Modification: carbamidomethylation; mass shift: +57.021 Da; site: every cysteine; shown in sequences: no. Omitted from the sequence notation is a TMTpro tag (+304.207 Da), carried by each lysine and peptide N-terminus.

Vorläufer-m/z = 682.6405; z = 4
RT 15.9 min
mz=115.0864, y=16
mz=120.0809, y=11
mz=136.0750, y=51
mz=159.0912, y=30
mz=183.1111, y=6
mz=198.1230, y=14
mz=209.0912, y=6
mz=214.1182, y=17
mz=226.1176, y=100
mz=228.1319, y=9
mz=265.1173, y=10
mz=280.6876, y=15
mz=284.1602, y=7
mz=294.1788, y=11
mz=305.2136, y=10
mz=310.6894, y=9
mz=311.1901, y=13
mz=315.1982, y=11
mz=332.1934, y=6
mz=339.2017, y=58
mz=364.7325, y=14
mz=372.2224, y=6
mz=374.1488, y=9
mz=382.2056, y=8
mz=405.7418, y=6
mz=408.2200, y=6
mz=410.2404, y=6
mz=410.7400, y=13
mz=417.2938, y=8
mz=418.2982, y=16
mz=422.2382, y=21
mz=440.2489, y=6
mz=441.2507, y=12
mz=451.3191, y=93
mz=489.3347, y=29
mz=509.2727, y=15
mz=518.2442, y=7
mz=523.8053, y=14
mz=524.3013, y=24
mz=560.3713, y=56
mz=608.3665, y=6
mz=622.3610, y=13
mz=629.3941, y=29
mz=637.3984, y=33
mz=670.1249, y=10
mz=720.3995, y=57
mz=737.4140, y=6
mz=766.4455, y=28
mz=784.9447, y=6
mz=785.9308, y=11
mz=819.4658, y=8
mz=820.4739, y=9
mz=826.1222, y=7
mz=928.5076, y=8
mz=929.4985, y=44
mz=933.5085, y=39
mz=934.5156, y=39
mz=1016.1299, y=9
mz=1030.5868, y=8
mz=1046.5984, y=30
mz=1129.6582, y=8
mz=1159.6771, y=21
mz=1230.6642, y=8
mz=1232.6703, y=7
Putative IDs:
#1 LAACVNLIPQITSIYEWK (prob. 0.99)
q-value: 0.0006
Taxon: Homo sapiens
Neutral mass: 2726.533 Da
Order taken from the database: P9-I11, T12-I14
Fragment matches:
451.3191,y1
637.3984,y2
766.4455,y3
929.4985,y4
1230.6642,y7
784.9447,y10++
418.2982,b1
489.3347,b2
560.3713,b3
720.3995,b4
819.4658,b5
933.5085,b6
1046.5984,b7
1159.6771,b8
310.6894,y2-NH3++
198.1230,int(PQ-CO)
214.1182,int(VN)
226.1176,int(PQ)
228.1319,int(NL)
339.2017,int(IPQ)
374.1488,int(CVN)
440.2489,int(PQIT)
136.0750,imm(Y)
159.0912,imm(W)
305.2136,whole tag
934.5156,b6 isotope

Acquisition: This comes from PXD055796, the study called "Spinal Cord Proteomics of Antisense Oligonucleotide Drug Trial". Source organism: Homo sapiens. Sample conditions: run type: fraction series; material: spinal cord tissue; extract: high-pH reversed-phase peptide fraction; fraction: 43. Proteins were cut into peptides with trypsin. Mass spectrometer: Orbitrap Astral. Fragmentation method: HCD.